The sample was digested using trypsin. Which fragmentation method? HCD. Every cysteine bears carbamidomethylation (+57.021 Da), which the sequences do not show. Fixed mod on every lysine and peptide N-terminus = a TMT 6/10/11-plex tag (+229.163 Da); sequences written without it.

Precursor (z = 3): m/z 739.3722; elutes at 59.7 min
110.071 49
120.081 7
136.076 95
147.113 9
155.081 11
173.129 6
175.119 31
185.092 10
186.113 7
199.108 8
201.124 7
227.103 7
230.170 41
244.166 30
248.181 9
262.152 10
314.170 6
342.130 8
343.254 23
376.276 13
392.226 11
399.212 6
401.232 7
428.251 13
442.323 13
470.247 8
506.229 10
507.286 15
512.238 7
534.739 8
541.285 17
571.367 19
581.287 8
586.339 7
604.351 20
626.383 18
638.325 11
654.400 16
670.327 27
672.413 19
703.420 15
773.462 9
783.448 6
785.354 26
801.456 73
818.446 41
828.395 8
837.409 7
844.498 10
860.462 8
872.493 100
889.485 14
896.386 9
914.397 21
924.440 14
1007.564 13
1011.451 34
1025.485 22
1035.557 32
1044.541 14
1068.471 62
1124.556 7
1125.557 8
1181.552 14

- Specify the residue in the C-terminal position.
  Arginine, symbol R.

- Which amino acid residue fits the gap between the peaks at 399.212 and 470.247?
  The two peaks differ by 71.035; this matches alanine (A), residue mass 71.037.

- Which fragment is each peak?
  175.119: y1; 262.152: y2; 399.212: y3; 470.247: y4; 541.285: y5; 670.327: y6; 785.354: y7; 914.397: y8; 1011.451: y9; 506.229: y9 2+; 1068.471: y10; 534.739: y10 2+; 1181.552: y11; 343.254: b1; 442.323: b2; 571.367: b3; 672.413: b4; 801.456: b5; 872.493: b6; 1035.557: b7; 896.386: y8-H2O; 654.400: b4-H2O; 783.448: b5-H2O; 773.462: a5; 844.498: a6; 1007.564: a7; 155.081: internal GP; 199.108: internal PE-CO; 227.103: internal PE; 342.130: internal PED; 110.071: immonium H; 136.076: immonium Y; 230.170: tag ion

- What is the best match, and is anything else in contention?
  IVETEAYLGPEDEAAHSR
ID confidence: secure

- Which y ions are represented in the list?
  y1, y2, y3, y4, y5, y6, y7, y8, y9, y10 and y11.

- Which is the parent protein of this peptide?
  DNA-3-methyladenine glycosylase (MPG, P29372), residues 121 to 138.

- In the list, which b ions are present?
  b1, b2, b3, b4, b5, b6 and b7.